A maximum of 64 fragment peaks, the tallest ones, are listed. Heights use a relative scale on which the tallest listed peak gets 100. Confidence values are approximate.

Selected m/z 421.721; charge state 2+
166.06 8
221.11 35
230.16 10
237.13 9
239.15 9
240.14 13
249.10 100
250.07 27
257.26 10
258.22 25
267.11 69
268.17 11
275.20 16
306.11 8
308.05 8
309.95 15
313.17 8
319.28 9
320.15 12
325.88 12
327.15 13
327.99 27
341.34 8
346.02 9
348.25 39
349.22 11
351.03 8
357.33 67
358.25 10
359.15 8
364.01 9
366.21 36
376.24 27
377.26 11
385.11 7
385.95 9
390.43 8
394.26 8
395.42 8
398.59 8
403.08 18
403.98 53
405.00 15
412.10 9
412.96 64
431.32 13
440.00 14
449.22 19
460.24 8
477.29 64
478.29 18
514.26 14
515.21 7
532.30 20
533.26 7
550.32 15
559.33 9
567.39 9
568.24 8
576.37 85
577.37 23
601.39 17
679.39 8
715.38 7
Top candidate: EHVTTQK
Certainty: confident, 99%
Modifications: none
Elemental formula: C35H59N11O13
Calculated mass: 841.4294 Da
Matched intensity: 53%
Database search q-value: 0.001
Precursor neutral mass: 841.427 Da
Order taken from the database: Q6-K7
What each peak is:
275.20 y2
376.24 y3
477.29 y4
576.37 y5
357.33 y6^2
267.11 b2
366.21 b3
460.24 y4-NH3
559.33 y5-NH3
249.10 b2-H2O
449.22 b4-H2O
550.32 b5-H2O
679.39 b6-NH3
239.15 a2
348.25 b3-H2O or y6-H2O^2
412.96 precursor-H2O^2
478.29 y4 M+1
577.37 y5 M+1

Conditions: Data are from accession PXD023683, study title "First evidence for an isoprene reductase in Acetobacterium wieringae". The sample: organism: enrichment culture (Acetobacterium wieringae and Comamonas sp.); material: cells; medium: H2/bicarbonate minimal medium; treatment: isoprene; time: 10 days. Peptides were generated by digestion with trypsin. Instrument and fragmentation method: Orbitrap Fusion Lumos, HCD. Low-resolution MS/MS; allow 0.5 m/z on fragment masses.